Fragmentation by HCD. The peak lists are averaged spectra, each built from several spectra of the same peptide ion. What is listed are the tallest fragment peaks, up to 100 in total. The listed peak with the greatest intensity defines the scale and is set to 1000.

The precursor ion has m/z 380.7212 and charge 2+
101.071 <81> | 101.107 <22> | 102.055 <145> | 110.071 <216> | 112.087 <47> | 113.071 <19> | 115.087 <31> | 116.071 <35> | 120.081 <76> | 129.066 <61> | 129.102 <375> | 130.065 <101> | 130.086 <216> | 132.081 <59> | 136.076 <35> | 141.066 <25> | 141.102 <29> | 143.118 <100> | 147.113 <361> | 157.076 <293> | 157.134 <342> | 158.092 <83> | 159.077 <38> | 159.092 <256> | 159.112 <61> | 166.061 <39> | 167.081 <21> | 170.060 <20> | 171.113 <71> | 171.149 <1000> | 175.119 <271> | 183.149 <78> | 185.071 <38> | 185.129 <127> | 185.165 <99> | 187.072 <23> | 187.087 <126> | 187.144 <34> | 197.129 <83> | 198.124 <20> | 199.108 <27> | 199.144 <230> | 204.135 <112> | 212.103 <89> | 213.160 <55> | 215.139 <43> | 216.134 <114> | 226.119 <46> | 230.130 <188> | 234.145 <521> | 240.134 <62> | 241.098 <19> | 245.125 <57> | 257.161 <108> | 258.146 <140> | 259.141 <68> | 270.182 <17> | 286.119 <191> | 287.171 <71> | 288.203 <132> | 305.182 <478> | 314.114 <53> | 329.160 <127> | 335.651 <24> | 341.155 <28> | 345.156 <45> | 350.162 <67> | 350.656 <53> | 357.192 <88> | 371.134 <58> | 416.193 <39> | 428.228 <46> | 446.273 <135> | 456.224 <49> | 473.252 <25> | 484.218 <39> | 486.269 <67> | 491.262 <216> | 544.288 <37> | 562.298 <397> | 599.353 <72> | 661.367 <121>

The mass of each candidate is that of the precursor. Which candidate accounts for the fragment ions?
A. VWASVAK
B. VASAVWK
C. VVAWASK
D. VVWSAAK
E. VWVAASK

It is C, VVAWASK. The number of matched b and y ions is 3 for A, 4 for B, 8 for C, 4 for D and 4 for E.

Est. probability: 99%
Peaks accounted for: y1 = 147.113; y2 = 234.145; y3 = 305.182; y4 = 491.262; y5 = 562.298; y6 = 661.367; b2 = 199.144; b3 = 270.182; y1-H2O = 129.102; y1-NH3 = 130.086; y2-H2O = 216.134; y3-H2O = 287.171; y4-H2O = 473.252; y5-H2O = 544.288; a2 = 171.149; internal AS-H2O = 141.066; internal VA-CO = 143.118; internal AS = 159.077; internal VA = 171.113; internal AWA = 329.160; internal WAS = 345.156; internal VAW = 357.192; internal AWAS = 416.193; internal VAWA = 428.228; imm K = 101.107; imm W = 159.092